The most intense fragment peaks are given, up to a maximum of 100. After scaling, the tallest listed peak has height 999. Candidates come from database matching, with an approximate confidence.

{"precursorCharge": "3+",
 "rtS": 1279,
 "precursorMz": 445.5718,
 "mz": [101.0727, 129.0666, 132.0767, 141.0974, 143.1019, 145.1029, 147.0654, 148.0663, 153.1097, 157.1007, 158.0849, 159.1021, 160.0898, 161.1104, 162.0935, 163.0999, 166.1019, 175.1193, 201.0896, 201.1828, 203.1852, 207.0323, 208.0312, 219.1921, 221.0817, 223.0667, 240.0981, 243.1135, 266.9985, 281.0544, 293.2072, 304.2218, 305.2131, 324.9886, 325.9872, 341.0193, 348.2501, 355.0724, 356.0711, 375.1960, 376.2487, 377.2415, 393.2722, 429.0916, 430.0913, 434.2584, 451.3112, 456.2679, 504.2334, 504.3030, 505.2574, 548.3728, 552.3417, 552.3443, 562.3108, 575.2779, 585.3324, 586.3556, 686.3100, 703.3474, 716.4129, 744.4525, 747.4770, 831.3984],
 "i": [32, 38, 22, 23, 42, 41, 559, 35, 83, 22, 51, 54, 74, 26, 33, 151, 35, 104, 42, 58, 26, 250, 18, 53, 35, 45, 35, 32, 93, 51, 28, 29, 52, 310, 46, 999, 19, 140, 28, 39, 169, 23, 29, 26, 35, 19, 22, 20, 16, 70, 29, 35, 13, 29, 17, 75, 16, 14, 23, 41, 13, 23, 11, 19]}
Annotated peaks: [(175.1193, "y1"), (375.1960, "y3"), (504.2334, "y4"), (575.2779, "y5"), (703.3474, "y6"), (831.3984, "y7"), (376.2487, "b1"), (504.3030, "b2"), (686.3100, "y6-17"), (348.2501, "a1"), (305.2131, "tag ion")]
Call: [+304.2054]-AQQQAEAER, 0.90
Modifications: an iTRAQ 8-plex tag on the N-terminus
Monoisotopic mass: 1333.6893 Da
Precursor mass error: +3.2 ppm
Cleavages seen: 7 of 8
Protein: Plectin (PLEC, Q15149)
Organism: Homo sapiens
Residues whose order the peaks leave open: A7-E8

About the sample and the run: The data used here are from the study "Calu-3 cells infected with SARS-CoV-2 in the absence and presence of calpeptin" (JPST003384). This one is from Homo sapiens. For digestion, trypsin was used. Instrument | TripleTOF 5600.